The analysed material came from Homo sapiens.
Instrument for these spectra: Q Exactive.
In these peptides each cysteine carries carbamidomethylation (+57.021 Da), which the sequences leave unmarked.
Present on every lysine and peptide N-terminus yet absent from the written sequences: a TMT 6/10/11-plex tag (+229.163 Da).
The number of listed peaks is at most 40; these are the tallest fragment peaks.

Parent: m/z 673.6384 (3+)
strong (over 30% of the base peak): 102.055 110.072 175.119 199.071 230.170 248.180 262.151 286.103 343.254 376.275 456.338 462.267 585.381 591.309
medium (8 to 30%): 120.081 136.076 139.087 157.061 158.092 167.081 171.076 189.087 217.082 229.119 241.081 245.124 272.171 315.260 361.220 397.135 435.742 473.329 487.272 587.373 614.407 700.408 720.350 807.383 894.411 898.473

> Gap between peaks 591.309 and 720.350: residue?
Between the peaks lies a gap of 129.041, matching glutamate (E), for which the residue mass is 129.043.

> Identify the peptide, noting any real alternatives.
LLEDS[Phospho]EESSEETVSR (0.95)

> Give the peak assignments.
175.119 [y1]; 262.151 [y2]; 361.220 [y3]; 462.267 [y4]; 591.309 [y5]; 720.350 [y6]; 807.383 [y7]; 894.411 [y8]; 343.254 [b1]; 456.338 [b2]; 585.381 [b3]; 700.408 [b4]; 158.092 [y1-NH3]; 245.124 [y2-NH3]; 898.473 [b6-H3PO4]; 315.260 [a1]; 189.087 [int(ES-CO)]; 199.071 [int(ES-H2O)]; 217.082 [int(ES)]; 102.055 [imm. E]; 230.170 [whole tag]

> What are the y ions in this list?
y1, y2, y3, y4, y5, y6, y7 and y8.

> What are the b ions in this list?
b1, b2, b3 and b4.